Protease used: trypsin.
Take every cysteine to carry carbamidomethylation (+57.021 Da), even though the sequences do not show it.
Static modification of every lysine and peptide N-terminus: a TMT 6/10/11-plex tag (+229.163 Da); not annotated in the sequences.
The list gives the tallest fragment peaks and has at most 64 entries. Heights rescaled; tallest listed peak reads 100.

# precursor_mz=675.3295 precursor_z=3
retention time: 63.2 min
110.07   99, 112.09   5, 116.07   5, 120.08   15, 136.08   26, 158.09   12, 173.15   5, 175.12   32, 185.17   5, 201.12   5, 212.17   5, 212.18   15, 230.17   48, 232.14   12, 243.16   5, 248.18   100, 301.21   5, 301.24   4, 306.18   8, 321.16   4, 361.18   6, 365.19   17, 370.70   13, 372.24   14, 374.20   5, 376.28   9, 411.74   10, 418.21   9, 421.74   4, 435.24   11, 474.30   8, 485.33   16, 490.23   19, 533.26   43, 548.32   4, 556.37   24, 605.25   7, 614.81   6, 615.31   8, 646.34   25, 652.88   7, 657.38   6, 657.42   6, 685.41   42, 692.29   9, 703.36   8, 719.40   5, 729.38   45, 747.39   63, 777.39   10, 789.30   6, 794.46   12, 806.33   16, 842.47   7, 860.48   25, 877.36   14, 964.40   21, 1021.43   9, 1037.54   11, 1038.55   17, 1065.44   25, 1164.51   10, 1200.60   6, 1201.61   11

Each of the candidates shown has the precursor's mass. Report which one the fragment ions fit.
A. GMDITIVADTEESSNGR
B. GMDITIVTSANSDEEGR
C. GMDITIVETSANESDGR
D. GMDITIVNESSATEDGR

Which one? B, GMDITIVTSANSDEEGR.

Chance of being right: 0.99
Fragment ions: 112.09: imm(R-NH3) | 158.09: y1-NH3 | 175.12: y1 | 230.17: intact tag | 232.14: y2 | 361.18: y3 | 490.23: y4 | 533.26: b3 | 605.25: y5 | 646.34: b4 | 692.29: y6 | 719.40: a5 | 729.38: b5-H2O | 747.39: b5 | 789.30: y7-NH3 | 806.33: y7 | 842.47: b6-H2O | 860.48: b6 | 877.36: y8 | 964.40: y9 | 1065.44: y10 | 1164.51: y11
Probable second peptide in the scan: AAIAEHYGADFVIPYR [z=3] - 372.24: b2 | 435.24: y3 | 485.33: b3 | 548.32: y4 | 556.37: b4 | 685.41: b5 | 794.46: y6 | 1037.54: y9 | 1200.60: y10